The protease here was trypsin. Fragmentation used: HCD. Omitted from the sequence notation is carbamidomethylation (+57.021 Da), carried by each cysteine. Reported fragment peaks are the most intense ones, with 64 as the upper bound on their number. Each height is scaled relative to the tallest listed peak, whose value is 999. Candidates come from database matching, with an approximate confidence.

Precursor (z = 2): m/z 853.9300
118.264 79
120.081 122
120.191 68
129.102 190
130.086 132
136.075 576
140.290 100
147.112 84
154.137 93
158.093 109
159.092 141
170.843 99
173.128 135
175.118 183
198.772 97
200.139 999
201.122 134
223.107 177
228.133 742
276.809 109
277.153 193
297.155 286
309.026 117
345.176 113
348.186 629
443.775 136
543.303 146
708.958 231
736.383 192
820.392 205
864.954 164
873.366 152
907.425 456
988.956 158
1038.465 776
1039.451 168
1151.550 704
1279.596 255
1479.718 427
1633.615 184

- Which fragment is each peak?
  129.102: y1-H2O | 130.086: y1-NH3 | 147.112: y1 | 173.128: int. IS-CO | 200.139: a2 | 201.122: int. IS | 228.133: b2 | 297.155: b3-H2O | 348.186: y3 | 820.392: y7 | 907.425: y8 | 1038.465: y9 | 1151.550: y10 | 1279.596: y11 | 1479.718: y13

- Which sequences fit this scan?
  NISLQLMSNMNISNK
P(correct): 99%
Alternative assignments: nothing close

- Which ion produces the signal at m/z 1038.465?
  At m/z 1038.465: y9, corresponding to the last 9 residues (MSNMNISNK), charge 1+.

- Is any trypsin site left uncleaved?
  No missed sites.

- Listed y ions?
  y1, y3, y7, y8, y9, y10, y11 and y13.